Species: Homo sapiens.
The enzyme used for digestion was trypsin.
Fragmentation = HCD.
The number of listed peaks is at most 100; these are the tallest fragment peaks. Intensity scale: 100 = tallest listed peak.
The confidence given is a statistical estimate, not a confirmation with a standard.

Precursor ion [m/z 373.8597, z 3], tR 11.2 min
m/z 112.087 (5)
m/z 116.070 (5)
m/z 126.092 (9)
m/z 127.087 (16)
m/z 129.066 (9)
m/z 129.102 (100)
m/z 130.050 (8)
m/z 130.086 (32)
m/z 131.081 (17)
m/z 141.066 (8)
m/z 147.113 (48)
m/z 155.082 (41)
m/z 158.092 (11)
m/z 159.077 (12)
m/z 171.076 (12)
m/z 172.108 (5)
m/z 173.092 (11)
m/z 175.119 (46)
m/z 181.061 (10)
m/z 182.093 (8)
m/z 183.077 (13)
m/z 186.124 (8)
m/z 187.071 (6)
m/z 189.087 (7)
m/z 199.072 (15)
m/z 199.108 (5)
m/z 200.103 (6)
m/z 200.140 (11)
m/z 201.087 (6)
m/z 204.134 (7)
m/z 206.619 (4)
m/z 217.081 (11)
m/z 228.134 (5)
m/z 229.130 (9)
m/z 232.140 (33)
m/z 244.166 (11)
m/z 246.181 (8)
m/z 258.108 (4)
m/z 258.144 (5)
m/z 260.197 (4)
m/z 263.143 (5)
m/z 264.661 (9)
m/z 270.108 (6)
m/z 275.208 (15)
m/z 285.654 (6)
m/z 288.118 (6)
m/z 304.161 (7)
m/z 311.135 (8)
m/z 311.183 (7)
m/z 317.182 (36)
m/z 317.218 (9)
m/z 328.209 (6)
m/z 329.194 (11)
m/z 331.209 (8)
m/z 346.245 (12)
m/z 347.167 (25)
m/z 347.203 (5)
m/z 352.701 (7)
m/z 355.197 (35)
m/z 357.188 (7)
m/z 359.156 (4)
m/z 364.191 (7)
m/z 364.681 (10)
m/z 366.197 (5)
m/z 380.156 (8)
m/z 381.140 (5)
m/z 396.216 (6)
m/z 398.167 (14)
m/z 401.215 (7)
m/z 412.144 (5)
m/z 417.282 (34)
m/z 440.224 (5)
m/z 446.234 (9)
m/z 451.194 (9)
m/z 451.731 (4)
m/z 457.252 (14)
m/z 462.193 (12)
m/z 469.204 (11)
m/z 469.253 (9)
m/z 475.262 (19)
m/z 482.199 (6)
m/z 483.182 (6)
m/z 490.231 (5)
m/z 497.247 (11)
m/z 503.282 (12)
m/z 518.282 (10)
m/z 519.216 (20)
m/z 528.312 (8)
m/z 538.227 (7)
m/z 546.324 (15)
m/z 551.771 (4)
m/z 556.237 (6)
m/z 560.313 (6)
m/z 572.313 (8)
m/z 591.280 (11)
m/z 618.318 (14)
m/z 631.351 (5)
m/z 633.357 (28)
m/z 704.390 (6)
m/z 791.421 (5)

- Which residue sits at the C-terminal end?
  K, that is, lysine.

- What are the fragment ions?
  y1 = 147.113, y2 = 275.208, y3 = 346.245, y4 = 417.282, y5 = 546.324, y6 = 633.357, y6 2+ = 317.182, y7 = 704.390, y7 2+ = 352.701, y8 = 791.421, y8 2+ = 396.216, b2 = 200.103, y1-H2O = 129.102, y1-NH3 = 130.086, y5-H2O = 528.312, y5-H2O 2+ = 264.661, y9-H2O 2+ = 451.731, b2-H2O = 182.093, b2-NH3 = 183.077, b3-H2O = 311.135, b4-H2O = 398.167, b5-H2O = 469.204, b6-H2O = 556.237, a2 = 172.108, int(AES-H2O) = 270.108, int(AES) = 288.118, int(AESA) = 359.156

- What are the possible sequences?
  QAESASEAAKK
Match confidence: 99%
Other contenders: none in contention

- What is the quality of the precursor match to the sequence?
  We calculate m/z 373.8595, so the error is +0.4 ppm.

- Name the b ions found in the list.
  b2.

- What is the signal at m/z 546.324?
  The ion observed at m/z 546.324 is y5. It represents the last 5 residues (EAAKK), charge 1+.